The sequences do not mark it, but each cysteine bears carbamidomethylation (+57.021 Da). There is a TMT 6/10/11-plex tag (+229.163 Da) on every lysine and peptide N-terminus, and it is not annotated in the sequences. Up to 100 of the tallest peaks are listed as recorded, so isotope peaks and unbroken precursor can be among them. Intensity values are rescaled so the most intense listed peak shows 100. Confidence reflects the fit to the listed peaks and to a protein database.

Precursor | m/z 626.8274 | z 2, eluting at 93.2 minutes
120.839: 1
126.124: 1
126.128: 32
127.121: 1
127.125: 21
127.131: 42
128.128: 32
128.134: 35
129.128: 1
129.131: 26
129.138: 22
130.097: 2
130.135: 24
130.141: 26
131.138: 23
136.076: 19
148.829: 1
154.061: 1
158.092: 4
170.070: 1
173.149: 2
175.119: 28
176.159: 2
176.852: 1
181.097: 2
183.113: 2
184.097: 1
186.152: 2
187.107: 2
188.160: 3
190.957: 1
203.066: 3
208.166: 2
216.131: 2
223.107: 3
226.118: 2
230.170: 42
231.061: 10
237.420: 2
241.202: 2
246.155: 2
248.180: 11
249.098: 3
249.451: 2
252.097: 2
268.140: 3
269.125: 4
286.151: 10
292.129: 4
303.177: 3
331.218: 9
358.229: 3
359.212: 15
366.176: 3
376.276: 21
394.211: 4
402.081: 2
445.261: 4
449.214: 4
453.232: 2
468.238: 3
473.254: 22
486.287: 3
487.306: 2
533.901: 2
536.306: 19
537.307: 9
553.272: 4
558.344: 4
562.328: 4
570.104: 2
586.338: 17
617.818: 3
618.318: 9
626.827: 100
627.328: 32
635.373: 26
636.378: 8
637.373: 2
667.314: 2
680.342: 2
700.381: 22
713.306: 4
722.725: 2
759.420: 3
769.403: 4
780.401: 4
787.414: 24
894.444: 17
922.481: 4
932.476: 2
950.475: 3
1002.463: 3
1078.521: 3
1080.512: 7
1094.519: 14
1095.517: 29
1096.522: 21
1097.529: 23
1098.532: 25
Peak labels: y1 +R at 175.119 | y2 +Q at 303.177 | y4 +SY at 553.272 | y5 +N at 667.314 | y6 +L at 780.401 | y7 +N at 894.444 | b1 +E at 359.212 | b2 +N at 473.254 | b3 +L at 586.338 | b4 +N at 700.381 | b5 +S at 787.414 | b6 +Y at 950.475 | y1-NH3 at 158.092 | y2-NH3 at 286.151 | y3-NH3 at 449.214 | b5-H2O at 769.403 | a1 at 331.218 | a2 at 445.261 | a3 at 558.344 | a5 at 759.420 | a6 at 922.481 | precursor-H2O++ at 617.818 | precursor-NH3++ at 618.318 | precursor++ at 626.827 | int YQ at 292.129 | imm(Y) at 136.076 | tag ion at 230.170 | tag reporter at 126.124 | tag reporter at 126.128 | tag reporter at 127.121 | tag reporter at 127.125 | tag reporter at 127.131 | tag reporter at 128.128 | tag reporter at 128.134 | tag reporter at 129.128 | tag reporter at 129.131 | tag reporter at 129.138 | tag reporter at 130.135 | tag reporter at 130.141 | tag reporter at 131.138 | precursor++ iso1 at 627.328
Peptide call: ENLNSYQR
Est. probability: 99%
Theoretical neutral mass: 1251.6411 Da; Bond coverage: 7 of 7; Taxon: Homo sapiens; Stretches of unproven order: none

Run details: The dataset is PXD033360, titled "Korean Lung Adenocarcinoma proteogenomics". Taxonomy: Homo sapiens. Recorded for this sample: material: lung tissue; clinical group: never-smoker lung adenocarcinoma without EGFR or ALK alteration; extract: tryptic peptides, high-pH reversed-phase fraction, global proteome; fraction: 22. The digestion used trypsin. Acquired on Q Exactive with HCD.